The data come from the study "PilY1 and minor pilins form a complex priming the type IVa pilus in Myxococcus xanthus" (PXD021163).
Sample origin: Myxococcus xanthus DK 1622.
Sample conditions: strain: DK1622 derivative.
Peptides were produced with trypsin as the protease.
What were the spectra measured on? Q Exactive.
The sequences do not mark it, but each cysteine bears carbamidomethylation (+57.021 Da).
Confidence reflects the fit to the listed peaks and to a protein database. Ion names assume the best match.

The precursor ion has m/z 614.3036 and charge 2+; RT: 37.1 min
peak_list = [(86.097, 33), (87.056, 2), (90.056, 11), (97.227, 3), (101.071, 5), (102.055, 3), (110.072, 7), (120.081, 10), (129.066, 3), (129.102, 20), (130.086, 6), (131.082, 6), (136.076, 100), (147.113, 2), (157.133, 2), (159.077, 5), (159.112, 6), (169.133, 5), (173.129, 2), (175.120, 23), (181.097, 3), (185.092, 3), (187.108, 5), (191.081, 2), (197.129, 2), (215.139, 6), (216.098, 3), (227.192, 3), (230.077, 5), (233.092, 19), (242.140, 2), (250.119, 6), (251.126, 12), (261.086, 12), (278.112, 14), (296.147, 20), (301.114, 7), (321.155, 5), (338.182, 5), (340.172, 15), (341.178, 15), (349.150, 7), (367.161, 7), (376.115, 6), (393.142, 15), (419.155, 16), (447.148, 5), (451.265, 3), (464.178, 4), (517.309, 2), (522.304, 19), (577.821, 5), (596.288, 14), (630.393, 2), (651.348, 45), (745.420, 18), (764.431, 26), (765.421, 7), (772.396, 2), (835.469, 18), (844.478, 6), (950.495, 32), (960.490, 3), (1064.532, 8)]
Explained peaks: y1 +R 175.12 | y2 +Y 338.18 | y3 +L 451.27 | y4 +A 522.30 | y5 +E 651.35 | y6 +I 764.43 | y7 +A 835.47 | y8 +D 950.50 | y9 +N 1064.53 | b2 +YN 278.11 | b3 +D 393.14 | b4 +A 464.18 | y2-NH3 321.16 | b2-NH3 261.09 | b3-NH3 376.12 | b4-NH3 447.15 | a2 250.12 | int. ND 230.08 | int. NDA 301.11 | immonium L/I 86.10 | immonium N 87.06 | immonium E 102.06 | immonium Y 136.08
Top hit: YNDAIEALYR (0.99)
Mods: none
Elemental formula: C55H82N14O18
Precursor mass error: -0.4 ppm
Share of listed intensity explained: 57%
Bond coverage: 9 of 9
From protein: Long-chain-fatty-acid--CoA ligase (MXAN_2536, Q1D9B8)
Residues: 585-594
Order not fixed by the main ion series: none